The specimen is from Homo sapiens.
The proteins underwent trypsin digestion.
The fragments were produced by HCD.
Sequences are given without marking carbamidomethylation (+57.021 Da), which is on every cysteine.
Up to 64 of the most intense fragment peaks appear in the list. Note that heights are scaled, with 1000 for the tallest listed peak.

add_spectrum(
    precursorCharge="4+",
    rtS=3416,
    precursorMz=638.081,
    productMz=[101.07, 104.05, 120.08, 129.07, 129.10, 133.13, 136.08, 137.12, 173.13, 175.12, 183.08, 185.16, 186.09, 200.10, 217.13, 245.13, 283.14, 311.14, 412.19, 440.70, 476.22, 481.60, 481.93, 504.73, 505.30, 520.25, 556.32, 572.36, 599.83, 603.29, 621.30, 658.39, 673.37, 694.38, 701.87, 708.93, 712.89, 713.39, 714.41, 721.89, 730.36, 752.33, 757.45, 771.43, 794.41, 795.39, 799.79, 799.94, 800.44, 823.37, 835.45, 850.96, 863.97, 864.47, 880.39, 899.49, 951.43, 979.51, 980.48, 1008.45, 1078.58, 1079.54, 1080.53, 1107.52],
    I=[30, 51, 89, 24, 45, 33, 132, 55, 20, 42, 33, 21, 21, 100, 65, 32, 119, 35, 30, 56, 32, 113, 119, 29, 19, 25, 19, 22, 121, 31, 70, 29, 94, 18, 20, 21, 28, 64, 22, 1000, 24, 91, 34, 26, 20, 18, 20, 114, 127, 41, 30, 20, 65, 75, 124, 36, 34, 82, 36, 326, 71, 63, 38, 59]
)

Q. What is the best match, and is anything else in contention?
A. RAYETMAGAGVPFSANGRPLASGIR (0.99)

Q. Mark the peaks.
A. y1+ +R (175.12); y11++ (556.32); y12++ +S (599.83); y13++ +F (673.37); y14++ +P (721.89); y14+++ (481.60); y15++ +V (771.43); y16++ +G (799.94); y17++ +A (835.45); y18++ +G (863.97); y19++ +A (899.49); b4+ (520.25); b5+ +T (621.30); b6+ +M (752.33); b7+ +A (823.37); b7++ (412.19); b8+ +G (880.39); b8++ (440.70); b9+ +A (951.43); b9++ (476.22); b10+ +G (1008.45); b10++ (504.73); b11+ +V (1107.52); y14-H2O++ (712.89); b5-H2O+ (603.29); int(AG-CO) (101.07); int(AG) (129.07); int(AN) (186.09); int(AGA) (200.10); int(PF-CO) (217.13); int(PF) (245.13); immonium M (104.05); immonium F (120.08); immonium Y (136.08); y14+++ iso1 (481.93); y16++ iso1 (800.44); y18++ iso1 (864.47)

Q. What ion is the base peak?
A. m/z 721.89 is y14++: the last 14 residues (PFSANGRPLASGIR), charge 2+.

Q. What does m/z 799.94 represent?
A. m/z: 799.94 | Ion: y16++ | Description: the last 16 residues (GVPFSANGRPLASGIR), charge 2+

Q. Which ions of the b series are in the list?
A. b4, b5, b6, b7, b8, b9, b10 and b11.